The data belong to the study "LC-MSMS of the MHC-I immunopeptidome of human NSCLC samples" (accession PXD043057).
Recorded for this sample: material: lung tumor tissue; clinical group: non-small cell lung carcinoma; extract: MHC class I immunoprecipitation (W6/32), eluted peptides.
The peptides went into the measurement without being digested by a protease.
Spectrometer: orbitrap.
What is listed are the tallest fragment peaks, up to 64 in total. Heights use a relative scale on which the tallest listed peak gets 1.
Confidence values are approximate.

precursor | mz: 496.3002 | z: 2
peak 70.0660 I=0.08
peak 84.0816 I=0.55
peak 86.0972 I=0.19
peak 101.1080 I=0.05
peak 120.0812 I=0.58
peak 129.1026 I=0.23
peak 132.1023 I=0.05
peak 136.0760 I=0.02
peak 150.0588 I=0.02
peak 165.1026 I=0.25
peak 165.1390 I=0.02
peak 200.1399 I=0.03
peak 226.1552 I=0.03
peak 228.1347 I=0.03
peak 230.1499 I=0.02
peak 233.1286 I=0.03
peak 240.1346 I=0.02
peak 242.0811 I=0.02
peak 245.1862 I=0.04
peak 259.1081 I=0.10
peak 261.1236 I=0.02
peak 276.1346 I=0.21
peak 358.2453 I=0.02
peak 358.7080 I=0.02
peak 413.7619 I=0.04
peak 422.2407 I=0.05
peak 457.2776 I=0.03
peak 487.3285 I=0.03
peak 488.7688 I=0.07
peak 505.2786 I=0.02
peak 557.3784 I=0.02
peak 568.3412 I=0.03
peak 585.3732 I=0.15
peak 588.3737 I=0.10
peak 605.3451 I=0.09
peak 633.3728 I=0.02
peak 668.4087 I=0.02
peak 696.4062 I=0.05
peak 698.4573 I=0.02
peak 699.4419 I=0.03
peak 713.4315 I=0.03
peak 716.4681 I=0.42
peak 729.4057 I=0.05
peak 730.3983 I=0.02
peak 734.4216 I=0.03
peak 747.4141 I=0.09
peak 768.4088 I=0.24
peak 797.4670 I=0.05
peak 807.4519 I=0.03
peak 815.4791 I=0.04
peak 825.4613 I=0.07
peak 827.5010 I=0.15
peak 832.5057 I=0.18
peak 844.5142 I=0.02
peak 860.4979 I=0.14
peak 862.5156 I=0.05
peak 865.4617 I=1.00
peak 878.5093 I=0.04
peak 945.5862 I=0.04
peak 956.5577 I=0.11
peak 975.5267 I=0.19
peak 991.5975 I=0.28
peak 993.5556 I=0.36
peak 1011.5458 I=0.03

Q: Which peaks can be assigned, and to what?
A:
- y1, 132.1023
- y2, 245.1862
- y4, 487.3285
- y5, 588.3737
- y6, 716.4681
- b2, 276.1346
- b4, 505.2786
- b5, 633.3728
- b6, 747.4141
- b7, 860.4979
- y6-H2O, 698.4573
- y6-NH3, 699.4419
- y7-NH3, 827.5010
- y7-H2O^2, 413.7619
- b2-NH3, 259.1081
- b6-H2O, 729.4057
- b6-NH3, 730.3983
- b7-NH3^2, 422.2407
- a7, 832.5057
- precursor, 991.5975
- internal KTK, 358.2453
- internal TKNL, 457.2776
- imm(K-NH3), 84.0816
- imm(L/I), 86.0972
- imm(K), 101.1080
- imm(F), 120.0812

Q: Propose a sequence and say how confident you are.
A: FQKTKNLL - 99%

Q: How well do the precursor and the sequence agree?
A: Calculated m/z: 496.3004; error: -0.4 ppm.

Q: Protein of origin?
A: Putative lipid scramblase CLPTM1 (CLPTM1, O96005), residues 205 to 212.

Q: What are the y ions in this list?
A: y1, y2, y4, y5 and y6.

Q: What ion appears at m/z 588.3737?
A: What appears at m/z 588.3737 is y5, namely the last 5 residues (TKNLL), charge 1+.